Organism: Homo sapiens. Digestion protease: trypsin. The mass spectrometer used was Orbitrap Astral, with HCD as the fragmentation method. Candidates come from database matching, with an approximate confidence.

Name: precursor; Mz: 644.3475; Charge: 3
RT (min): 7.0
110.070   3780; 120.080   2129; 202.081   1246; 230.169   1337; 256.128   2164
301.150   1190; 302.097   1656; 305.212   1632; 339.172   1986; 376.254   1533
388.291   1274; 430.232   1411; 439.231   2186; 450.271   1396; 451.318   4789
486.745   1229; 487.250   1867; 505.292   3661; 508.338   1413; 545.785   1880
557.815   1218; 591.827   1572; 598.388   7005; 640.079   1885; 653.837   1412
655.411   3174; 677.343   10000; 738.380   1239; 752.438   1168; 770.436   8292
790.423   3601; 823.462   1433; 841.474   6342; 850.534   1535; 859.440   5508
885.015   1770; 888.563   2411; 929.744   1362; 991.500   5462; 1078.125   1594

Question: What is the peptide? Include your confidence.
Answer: (+304.21)-AEGDISNVAN(+0.98)GFK(+304.21)
Estimated confidence: 99%
Lower-ranked matches: none in contention

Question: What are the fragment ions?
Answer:
ion	m/z
imm. F	120.080
int SN	202.081
int SNV	301.150
int EGD	302.097
intact tag	305.212
b(1)	376.254
y(1)	451.318
b(2)	505.292
y(2)	598.388
y(3)	655.411
b(4)	677.343
y(4)	770.436
b(5)	790.423
y(5)	841.474
b(6)-H2O	859.440
b(7)	991.500

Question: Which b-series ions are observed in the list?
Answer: b1, b2, b4, b5 and b7.

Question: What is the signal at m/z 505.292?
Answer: m/z 505.292 is b(2): the first 2 residues (AE), charge 1+.